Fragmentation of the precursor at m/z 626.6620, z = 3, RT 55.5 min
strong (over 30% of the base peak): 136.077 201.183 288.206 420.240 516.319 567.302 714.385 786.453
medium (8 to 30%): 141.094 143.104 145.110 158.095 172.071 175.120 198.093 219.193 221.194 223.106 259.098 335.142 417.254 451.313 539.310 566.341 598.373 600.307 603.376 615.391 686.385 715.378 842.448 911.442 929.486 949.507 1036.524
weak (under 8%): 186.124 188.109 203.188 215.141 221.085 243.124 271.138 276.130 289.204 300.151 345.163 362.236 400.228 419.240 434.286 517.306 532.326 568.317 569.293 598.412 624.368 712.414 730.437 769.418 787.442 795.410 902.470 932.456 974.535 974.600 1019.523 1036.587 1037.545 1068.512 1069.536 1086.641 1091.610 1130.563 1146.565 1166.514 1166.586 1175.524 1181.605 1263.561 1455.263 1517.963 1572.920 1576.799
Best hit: [+304.2054]-DFFQSYGNVVELR
Certainty: high, 99%
Modifications: an iTRAQ 8-plex tag on the N-terminus
Error: +0.8 ppm
Protein match: Ras GTPase-activating protein-binding protein 1 (G3BP1, Q13283)
Location: 358-370
Organism: Homo sapiens
Precursor neutral mass: 1876.964 Da
Stretches of unproven order: G7-N8
Fragment matches:
| m/z | ion |
|---|---|
| 136.077 | imm Y |
| 158.095 | y1-NH3 |
| 172.071 | internal GN |
| 175.120 | y1 |
| 288.206 | y2 |
| 400.228 | y3-NH3 |
| 417.254 | y3 |
| 420.240 | b1 |
| 516.319 | y4 |
| 539.310 | a2 |
| 567.302 | b2 |
| 598.373 | y5-NH3 |
| 615.391 | y5 |
| 686.385 | a3 |
| 712.414 | y6-NH3 |
| 714.385 | b3 |
| 769.418 | y7-NH3 |
| 786.453 | y7 |
| 842.448 | b4 |
| 911.442 | b5-H2O |
| 929.486 | b5 |
| 949.507 | y8 |
| 1019.523 | y9-NH3 |
| 1036.524 | y9 |

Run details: Sample from Homo sapiens. Conditions of this sample: strain: Calu-3; material: cells. Digested with trypsin. Recorded on TripleTOF 5600.